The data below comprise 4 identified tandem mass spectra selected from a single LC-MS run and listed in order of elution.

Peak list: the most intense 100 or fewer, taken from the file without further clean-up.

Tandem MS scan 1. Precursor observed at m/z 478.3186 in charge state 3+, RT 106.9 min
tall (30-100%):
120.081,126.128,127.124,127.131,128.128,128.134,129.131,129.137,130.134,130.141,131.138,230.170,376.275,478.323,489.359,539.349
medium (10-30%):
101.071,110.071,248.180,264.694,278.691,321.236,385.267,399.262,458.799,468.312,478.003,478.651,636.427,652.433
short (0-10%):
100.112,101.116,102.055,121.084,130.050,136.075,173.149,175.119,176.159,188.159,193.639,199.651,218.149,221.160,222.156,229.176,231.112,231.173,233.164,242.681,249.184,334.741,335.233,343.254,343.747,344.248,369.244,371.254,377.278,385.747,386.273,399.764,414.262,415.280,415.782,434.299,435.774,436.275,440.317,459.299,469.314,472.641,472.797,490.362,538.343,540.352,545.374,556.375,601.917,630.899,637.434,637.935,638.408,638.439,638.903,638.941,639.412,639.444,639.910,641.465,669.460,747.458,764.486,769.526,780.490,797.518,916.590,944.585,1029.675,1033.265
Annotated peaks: 129.13 -> reporter | 130.13 -> reporter | 128.13 -> reporter | 128.13 -> reporter | 127.13 -> reporter | 127.12 -> reporter | 129.14 -> reporter | 376.28 -> y_1+ | 126.13 -> reporter | 230.17 -> whole tag | 120.08 -> F immonium | 131.14 -> reporter | 130.14 -> reporter | 539.35 -> b_3-NH3+ | 489.36 -> y_2+ | 399.26 -> b_5++ | 636.43 -> y_3+ | 468.31 -> b_2-NH3+ | 652.43 -> b_4-NH3+ | 101.07 -> Q immonium | 278.69 -> b_3++ | 797.52 -> b_5+ | 193.64 -> b_1++ | 747.46 -> y_4-NH3+ | 472.80 -> b_6++ | 780.49 -> b_5-NH3+ | 377.28 -> y_1+ iso1 | 669.46 -> b_4+ | 637.43 -> y_3+ iso1 | 641.47 -> a_4+ | 764.49 -> y_4+ | 916.59 -> a_6+ | 490.36 -> y_2+ iso1 | 944.59 -> b_6+ | 399.76 -> b_5++ iso1 | 472.64 -> parent-NH3+++ | 231.17 -> whole tag iso1 | 556.38 -> b_3+ | 335.23 -> b_4++ | 540.35 -> b_3-NH3+ iso1 | 638.44 -> y_3+ iso2 | 769.53 -> a_5+ | 121.08 -> F immonium iso1 | 469.31 -> b_2-NH3+ iso1
Proposed sequence: (+229.16)-RVAIQFLK(+229.16)
Match confidence: 0.99

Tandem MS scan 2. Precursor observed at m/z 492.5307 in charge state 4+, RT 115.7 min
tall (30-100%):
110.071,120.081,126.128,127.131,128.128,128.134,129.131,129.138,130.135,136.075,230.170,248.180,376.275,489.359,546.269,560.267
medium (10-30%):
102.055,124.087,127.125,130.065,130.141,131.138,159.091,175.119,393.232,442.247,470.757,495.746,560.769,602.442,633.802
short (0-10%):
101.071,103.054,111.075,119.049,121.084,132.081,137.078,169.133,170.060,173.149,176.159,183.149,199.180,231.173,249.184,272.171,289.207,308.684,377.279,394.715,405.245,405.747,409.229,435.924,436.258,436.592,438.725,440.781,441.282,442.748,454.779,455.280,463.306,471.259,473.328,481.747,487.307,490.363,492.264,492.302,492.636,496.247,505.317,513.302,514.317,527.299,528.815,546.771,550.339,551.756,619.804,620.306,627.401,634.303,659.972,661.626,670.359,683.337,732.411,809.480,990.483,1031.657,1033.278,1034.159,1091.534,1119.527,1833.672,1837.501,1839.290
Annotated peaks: 120.08 -> F immonium | 376.28 -> y_1+ | 560.27 -> b_7++ | 230.17 -> whole tag | 128.13 -> reporter | 127.13 -> reporter | 130.14 -> reporter | 129.14 -> reporter | 489.36 -> y_2+ | 128.13 -> reporter | 126.13 -> reporter | 129.13 -> reporter | 127.13 -> reporter | 633.80 -> b_8++ | 495.75 -> b_6++ | 130.14 -> reporter | 131.14 -> reporter | 602.44 -> y_3+ | 560.77 -> b_7++ iso1 | 102.06 -> E immonium | 1119.53 -> b_7+ | 634.30 -> b_8++ iso1 | 377.28 -> y_1+ iso1 | 121.08 -> F immonium iso1 | 438.73 -> b_5++ | 496.25 -> b_6++ iso1 | 231.17 -> whole tag iso1 | 1091.53 -> a_7+ | 990.48 -> b_6+ | 490.36 -> y_2+ iso1 | 551.76 -> b_7-NH3++ | 308.68 -> b_3++ | 683.34 -> b_9++
Proposed sequence: (+229.16)-RTEMENEFVLIK(+229.16)
Match confidence: 0.99

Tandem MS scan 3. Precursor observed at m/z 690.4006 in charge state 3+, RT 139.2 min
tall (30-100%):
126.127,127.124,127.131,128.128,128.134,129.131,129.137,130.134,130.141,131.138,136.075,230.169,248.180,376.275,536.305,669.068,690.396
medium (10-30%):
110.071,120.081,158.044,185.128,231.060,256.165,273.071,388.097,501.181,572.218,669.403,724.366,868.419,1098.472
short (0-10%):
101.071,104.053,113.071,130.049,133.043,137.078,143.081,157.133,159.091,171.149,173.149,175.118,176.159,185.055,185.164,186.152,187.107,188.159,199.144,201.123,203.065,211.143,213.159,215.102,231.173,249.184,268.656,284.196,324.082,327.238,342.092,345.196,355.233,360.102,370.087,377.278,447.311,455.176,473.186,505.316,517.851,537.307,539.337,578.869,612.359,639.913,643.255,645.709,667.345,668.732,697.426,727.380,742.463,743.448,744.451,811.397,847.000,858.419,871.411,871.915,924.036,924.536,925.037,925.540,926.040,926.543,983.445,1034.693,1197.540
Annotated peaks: 129.14 -> reporter | 230.17 -> whole tag | 130.13 -> reporter | 128.13 -> reporter | 129.13 -> reporter | 128.13 -> reporter | 127.13 -> reporter | 126.13 -> reporter | 127.12 -> reporter | 376.28 -> y_1+ | 130.14 -> reporter | 669.07 -> parent-CH4SO+++ | 131.14 -> reporter | 669.40 -> parent-CH4SO+++ iso1 | 104.05 -> M immonium | 727.38 -> b_5-CH4SO+ | 639.91 -> y_7++ | 377.28 -> y_1+ iso1 | 1034.69 -> y_5+ | 231.17 -> whole tag iso1 | 858.42 -> b_6-CH4SO+ | 517.85 -> y_5++ | 697.43 -> y_8++ | 847.00 -> y_11++
Proposed sequence: (+229.16)-M(+15.99)ALDDMISTLK(+229.16)K(+229.16)
Match confidence: 0.90

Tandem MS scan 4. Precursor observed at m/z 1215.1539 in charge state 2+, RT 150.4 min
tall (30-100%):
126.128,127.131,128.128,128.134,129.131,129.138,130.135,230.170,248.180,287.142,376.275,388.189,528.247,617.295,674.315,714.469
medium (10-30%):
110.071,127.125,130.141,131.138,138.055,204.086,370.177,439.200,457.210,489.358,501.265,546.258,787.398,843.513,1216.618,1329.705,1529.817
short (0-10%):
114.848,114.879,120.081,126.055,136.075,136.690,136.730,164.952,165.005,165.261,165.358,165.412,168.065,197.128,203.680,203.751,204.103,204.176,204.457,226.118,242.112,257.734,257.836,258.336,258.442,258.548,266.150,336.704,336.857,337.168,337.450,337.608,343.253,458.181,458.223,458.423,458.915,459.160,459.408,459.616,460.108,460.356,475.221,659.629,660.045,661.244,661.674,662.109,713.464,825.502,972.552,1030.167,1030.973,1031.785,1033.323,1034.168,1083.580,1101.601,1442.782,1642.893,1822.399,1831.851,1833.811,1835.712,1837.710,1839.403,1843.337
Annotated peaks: 714.47 -> y_4+ | 528.25 -> b_5-H2O+ | 376.28 -> y_1+ | 230.17 -> whole tag | 127.13 -> reporter | 674.32 -> b_7+ | 128.13 -> reporter | 129.14 -> reporter | 617.30 -> b_6+ | 130.14 -> reporter | 129.13 -> reporter | 126.13 -> reporter | 287.14 -> b_2+ | 128.13 -> reporter | 388.19 -> b_3+ | 457.21 -> b_4-H2O+ | 127.13 -> reporter | 546.26 -> b_5+ | 489.36 -> y_2+ | 130.14 -> reporter | 370.18 -> b_3-H2O+ | 131.14 -> reporter | 1329.71 -> y_9+ | 843.51 -> y_5+ | 787.40 -> b_8+ | 1529.82 -> y_11+ | 825.50 -> y_5-H2O+ | 475.22 -> b_4+ | 1101.60 -> y_7+ | 226.12 -> internal PQ | 972.55 -> y_6+ | 1642.89 -> y_12+ | 1442.78 -> y_10+ | 1083.58 -> y_7-H2O+
Proposed sequence: (+42.01)-MITSAAGIISLLDEEEPQLK(+229.16)
Match confidence: 0.99

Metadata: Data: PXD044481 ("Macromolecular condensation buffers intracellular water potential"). The biological material was derived from Mus musculus. Sample conditions: material: primary lung fibroblasts; tmt channels: control, hypoosmotic, hyperosmotic, low temperature, high temperature (duplicates) mixed in one run. Enzyme: trypsin. Fragmentation was carried out by HCD, with Q Exactive as the instrument.